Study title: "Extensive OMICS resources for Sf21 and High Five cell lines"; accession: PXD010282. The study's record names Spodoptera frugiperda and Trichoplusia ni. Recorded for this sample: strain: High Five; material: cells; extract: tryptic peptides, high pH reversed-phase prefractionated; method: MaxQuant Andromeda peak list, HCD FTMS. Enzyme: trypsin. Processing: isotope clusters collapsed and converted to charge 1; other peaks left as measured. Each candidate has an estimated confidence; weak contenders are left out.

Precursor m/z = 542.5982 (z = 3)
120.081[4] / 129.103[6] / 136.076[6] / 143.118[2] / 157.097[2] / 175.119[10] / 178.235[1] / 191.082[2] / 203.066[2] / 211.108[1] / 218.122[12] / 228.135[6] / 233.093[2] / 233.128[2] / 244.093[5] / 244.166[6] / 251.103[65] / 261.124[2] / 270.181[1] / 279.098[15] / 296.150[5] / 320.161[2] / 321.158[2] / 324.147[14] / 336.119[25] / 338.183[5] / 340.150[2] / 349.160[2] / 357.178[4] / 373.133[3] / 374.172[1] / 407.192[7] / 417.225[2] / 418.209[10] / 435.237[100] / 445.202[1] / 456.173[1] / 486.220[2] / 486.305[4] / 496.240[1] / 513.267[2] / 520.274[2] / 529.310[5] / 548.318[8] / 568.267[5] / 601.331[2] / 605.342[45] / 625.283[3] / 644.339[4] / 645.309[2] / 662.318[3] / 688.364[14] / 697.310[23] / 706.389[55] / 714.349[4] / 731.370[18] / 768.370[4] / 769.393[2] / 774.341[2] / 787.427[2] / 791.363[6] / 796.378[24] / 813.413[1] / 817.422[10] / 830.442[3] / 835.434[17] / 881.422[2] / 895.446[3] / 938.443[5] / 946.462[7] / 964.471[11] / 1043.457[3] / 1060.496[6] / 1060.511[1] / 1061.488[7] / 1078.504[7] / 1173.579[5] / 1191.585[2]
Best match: DYGVLNEETGIPYR (confidence 99%)
Calculated monoisotopic mass: 1624.7733 Da; Precursor mass error: -0.3 ppm; Share of listed intensity explained: 70%; Protein match: thioredoxin-dependent peroxiredoxin (LOC113493007, A0A7E5VE60); Order not fixed by the main ion series: D1-Y2, V4-L5
Labelled peaks: {"int(GV-CO)": 129.103, "immonium Y": 136.076, "int(GV)": 157.097, "y1": 175.119, "y3++": 218.122, "int(LN)": 228.135, "int(PY-CO)": 233.128, "int(NE)": 244.093, "a2": 251.103, "int(PY)": 261.124, "int(GVL)": 270.181, "b2": 279.098, "int(YGV)": 320.161, "y2-NH3": 321.158, "b3": 336.119, "y2": 338.183, "int(LNE)": 357.178, "int(NEE)": 373.133, "y3-H2O": 417.225, "y3-NH3": 418.209, "y3": 435.237, "int(LNEE)": 486.220, "y4": 548.318, "y5": 605.342, "b6": 662.318, "y6": 706.389, "b7-NH3": 774.341, "b7": 791.363, "y7-H2O": 817.422, "y7": 835.434, "y8-H2O": 946.462, "y8": 964.471, "y9-H2O": 1060.511, "y9-NH3": 1061.488, "y9": 1078.504, "y10-H2O": 1173.579}